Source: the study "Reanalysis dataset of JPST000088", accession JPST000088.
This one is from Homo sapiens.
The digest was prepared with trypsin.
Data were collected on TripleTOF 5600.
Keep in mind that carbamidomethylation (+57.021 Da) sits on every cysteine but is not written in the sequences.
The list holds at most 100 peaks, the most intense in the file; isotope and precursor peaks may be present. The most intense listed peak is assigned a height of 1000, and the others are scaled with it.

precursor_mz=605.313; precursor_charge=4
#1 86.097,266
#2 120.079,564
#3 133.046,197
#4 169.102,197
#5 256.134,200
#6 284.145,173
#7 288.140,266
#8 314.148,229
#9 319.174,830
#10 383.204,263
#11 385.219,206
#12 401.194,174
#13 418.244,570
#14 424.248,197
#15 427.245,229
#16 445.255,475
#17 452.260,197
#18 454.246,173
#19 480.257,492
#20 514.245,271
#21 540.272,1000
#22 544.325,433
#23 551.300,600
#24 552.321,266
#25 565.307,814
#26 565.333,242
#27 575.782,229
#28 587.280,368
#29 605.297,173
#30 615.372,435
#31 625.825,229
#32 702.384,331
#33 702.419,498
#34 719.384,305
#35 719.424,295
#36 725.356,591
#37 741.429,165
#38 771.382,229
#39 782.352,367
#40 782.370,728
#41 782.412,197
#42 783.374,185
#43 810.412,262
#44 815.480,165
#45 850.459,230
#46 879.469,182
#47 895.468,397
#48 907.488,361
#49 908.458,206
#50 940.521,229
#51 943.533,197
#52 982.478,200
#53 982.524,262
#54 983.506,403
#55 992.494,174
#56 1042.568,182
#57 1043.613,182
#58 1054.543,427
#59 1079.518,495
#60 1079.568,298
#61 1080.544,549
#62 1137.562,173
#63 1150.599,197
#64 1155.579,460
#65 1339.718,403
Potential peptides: {"APPWVPAMGFTLAPSLGCFVGSR": "very likely"}
Intensity explained: 44% | Species: Homo sapiens | Neutral mass: 2417.223 Da | Residues the ladder does not order: A1-V5, P6-A7, M8-F10, G21-R23
Peak assignments: {"319.17": "y3", "418.24": "y4", "565.31": "y5", "725.36": "y6", "782.37": "y7", "895.47": "y8", "982.48": "y9", "1079.52": "y10", "540.27": "y10++", "575.78": "y11++", "551.30": "b5", "719.38": "b7", "1054.54": "b10", "1155.58": "b11", "1339.72": "b13", "1137.56": "b11-H2O", "454.25": "internal-WVPA", "86.10": "imm(L/I)", "120.08": "imm(F)", "783.37": "y7 13C"}